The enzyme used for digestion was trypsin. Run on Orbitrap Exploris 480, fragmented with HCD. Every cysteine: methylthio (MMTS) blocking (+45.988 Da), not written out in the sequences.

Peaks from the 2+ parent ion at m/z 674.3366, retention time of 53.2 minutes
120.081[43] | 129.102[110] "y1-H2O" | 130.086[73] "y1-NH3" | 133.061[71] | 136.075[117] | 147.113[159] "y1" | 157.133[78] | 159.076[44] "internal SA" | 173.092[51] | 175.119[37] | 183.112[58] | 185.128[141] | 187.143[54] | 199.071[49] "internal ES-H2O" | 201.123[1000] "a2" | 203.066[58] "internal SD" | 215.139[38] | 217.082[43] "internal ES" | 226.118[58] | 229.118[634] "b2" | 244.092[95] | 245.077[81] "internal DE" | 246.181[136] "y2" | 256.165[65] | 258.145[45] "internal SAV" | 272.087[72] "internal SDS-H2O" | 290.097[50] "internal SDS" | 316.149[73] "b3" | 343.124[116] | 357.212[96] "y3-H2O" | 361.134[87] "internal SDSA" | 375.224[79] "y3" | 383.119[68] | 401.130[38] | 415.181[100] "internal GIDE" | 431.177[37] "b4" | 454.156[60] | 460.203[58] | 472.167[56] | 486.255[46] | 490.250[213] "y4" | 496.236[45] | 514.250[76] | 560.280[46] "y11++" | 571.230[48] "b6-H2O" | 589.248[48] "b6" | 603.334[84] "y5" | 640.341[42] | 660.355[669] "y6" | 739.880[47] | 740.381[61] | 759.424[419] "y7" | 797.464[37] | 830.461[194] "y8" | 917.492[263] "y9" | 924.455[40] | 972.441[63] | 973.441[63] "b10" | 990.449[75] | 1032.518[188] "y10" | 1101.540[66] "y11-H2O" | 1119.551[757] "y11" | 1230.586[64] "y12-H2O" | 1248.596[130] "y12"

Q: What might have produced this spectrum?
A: VESDSAVGIDEVK
Reliability: near certain

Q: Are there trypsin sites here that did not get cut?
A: Missed sites: 0.